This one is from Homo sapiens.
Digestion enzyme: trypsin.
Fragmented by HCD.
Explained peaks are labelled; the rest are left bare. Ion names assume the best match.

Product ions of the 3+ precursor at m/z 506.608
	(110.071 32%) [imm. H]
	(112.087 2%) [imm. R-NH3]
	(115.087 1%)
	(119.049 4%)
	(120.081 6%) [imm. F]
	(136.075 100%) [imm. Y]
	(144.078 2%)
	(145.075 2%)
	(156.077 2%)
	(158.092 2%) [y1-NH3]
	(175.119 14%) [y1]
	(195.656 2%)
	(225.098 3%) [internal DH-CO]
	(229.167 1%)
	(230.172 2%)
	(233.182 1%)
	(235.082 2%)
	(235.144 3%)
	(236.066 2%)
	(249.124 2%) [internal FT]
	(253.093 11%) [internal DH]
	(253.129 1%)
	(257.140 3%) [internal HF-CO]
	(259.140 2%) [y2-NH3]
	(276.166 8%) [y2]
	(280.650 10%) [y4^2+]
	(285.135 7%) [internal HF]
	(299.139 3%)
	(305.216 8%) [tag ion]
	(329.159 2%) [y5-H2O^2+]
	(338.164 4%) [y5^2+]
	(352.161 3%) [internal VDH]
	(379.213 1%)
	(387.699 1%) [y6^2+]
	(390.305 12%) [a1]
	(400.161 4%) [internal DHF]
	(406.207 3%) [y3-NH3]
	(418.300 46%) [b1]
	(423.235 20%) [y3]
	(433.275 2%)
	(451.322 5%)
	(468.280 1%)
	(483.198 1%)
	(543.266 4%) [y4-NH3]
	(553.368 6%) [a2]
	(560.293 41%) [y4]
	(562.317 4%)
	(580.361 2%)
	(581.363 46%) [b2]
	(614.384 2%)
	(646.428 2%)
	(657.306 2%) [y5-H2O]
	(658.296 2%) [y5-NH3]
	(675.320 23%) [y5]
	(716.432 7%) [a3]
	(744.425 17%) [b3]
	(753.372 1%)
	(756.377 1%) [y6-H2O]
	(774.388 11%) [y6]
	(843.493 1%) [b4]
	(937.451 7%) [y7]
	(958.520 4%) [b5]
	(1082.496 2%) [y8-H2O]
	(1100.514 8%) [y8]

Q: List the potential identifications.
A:
* (+304.21)-IYYVDHFTR	confident